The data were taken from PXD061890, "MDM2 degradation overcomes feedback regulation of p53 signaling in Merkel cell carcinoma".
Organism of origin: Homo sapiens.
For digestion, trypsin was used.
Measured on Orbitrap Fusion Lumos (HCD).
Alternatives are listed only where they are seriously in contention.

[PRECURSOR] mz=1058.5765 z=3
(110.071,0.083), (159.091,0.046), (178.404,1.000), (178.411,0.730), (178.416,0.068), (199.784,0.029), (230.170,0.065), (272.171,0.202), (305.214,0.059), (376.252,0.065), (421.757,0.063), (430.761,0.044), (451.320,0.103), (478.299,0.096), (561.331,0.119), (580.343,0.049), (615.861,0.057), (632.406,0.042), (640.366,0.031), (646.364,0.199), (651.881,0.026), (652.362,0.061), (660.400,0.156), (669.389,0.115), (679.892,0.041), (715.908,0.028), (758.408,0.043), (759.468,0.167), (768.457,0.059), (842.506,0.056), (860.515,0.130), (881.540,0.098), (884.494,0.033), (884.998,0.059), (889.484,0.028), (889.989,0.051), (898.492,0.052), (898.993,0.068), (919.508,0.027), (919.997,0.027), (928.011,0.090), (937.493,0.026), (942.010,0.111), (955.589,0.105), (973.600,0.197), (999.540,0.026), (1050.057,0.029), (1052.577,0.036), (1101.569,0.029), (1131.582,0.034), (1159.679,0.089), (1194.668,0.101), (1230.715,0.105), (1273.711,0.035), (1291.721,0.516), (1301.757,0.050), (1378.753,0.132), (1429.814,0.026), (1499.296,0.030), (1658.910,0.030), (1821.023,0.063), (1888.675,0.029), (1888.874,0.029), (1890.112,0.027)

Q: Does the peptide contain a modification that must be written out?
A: Yes, it is modified: a TMTpro tag on the N-terminus, dioxidation on W24 and a TMTpro tag on K25.

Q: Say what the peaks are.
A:
110.071  immonium H
159.091  immonium W
305.214  intact tag
376.252  b1
451.320  y1
561.331  b3
632.406  a4
646.364  y8^2
652.362  y2-17
660.400  b4
669.389  y2
758.408  y10^2
759.468  b5
768.457  y3
842.506  b6-18
860.515  b6
881.540  y4
889.484  b16-18^2
889.989  b16-18^2 iso1
898.492  b16^2
898.993  b16^2 iso1
942.010  b17^2
955.589  b7-18
973.600  b7
1052.577  prec-18^3
1159.679  b8
1194.668  y7
1230.715  b9
1273.711  y8-18
1291.721  y8
1301.757  b10
1378.753  y9
1429.814  b12
1658.910  b15

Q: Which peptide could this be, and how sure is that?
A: (tmtpro)-AGQVVTIWAAGAGATHSPPTDLVW(diox)K(tmtpro), probability 90%